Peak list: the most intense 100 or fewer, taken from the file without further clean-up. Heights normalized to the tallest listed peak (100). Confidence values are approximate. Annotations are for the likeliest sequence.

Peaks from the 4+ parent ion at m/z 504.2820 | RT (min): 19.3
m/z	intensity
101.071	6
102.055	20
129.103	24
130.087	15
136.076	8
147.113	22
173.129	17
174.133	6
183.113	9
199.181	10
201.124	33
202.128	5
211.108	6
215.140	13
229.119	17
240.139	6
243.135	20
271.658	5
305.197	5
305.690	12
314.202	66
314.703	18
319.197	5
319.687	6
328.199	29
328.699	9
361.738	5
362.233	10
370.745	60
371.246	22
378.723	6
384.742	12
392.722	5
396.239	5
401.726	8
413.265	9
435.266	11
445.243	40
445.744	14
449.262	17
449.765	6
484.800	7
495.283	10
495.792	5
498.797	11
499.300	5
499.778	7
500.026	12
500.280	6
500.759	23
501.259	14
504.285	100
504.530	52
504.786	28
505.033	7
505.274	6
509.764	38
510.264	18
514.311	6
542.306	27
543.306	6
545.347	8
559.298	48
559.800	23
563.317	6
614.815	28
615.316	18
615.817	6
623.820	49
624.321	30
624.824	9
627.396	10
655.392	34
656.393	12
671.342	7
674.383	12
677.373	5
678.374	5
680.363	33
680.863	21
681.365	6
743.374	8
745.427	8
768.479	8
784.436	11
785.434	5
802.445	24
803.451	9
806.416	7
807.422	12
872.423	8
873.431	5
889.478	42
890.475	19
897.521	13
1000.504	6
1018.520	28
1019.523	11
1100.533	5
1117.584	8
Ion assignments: 147.113 [y1] | 545.347 [y4] | 674.383 [y5] | 745.427 [y6] | 802.445 [y7] | 401.726 [y7^2] | 889.478 [y8] | 445.243 [y8^2] | 1018.520 [y9] | 509.764 [y9^2] | 1117.584 [y10] | 559.298 [y10^2] | 623.820 [y11^2] | 680.363 [y12^2] | 413.265 [b3] | 542.306 [b4] | 271.658 [b4^2] | 655.392 [b5] | 328.199 [b5^2] | 768.479 [b6] | 384.742 [b6^2] | 897.521 [b7] | 449.262 [b7^2] | 498.797 [b8^2] | 563.317 [b9^2] | 129.103 [y1-18] | 130.087 [y1-17] | 784.436 [y7-18] | 392.722 [y7-18^2] | 1000.504 [y9-18] | 500.759 [y9-18^2] | 614.815 [y11-18^2] | 396.239 [b3-17] | 319.197 [b5-18^2] | 319.687 [b5-17^2] | 514.311 [a4] | 627.396 [a5] | 499.778 [precursor-18^4] | 500.026 [precursor-17^4] | 201.124 [int(EV-28)] | 211.108 [int(EV-18)] | 215.140 [int(EL-28)] | 229.119 [int(EV)] | 243.135 [int(EL)] | 101.071 [imm(Q)] | 102.055 [imm(E)] | 202.128 [int(EV-28) iso1] | 328.699 [b5^2 iso1] | 445.744 [y8^2 iso1] | 449.765 [b7^2 iso1] | 499.300 [b8^2 iso1] | 500.280 [precursor-17^4 iso1] | 501.259 [y9-18^2 iso1] | 510.264 [y9^2 iso1] | 543.306 [b4 iso1] | 559.800 [y10^2 iso1] | 615.316 [y11-18^2 iso1] | 615.817 [y11-18^2 iso2] | 624.321 [y11^2 iso1] | 624.824 [y11^2 iso2] | 656.393 [b5 iso1] | 680.863 [y12^2 iso1] | 681.365 [y12^2 iso2] | 785.434 [y7-18 iso1] | 803.451 [y7 iso1] | 890.475 [y8 iso1] | 1019.523 [y9 iso1]
Interpretation: RKQELLEVESGAERLEK (confidence 0.99)
Formula: C85H148N26O30
Explained intensity: 66%
Cleavages seen: 12 of 16
Source protein: Lon protease (lon, Q72CE6)
Protein positions: 191-207
Taxon: Nitratidesulfovibrio vulgaris
Observed mass: 2013.099 Da

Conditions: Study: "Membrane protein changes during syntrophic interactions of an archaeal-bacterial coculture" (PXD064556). Species listed for the study: Nitratidesulfovibrio vulgaris str. Hildenborough and Methanococcus maripaludis S2. Sample conditions: material: whole cells; medium: CCMA medium, anaerobic, 37 °C; time: stationary phase. The proteins underwent trypsin digestion. Fragmentation was carried out by HCD, with Orbitrap Exploris 480 as the instrument.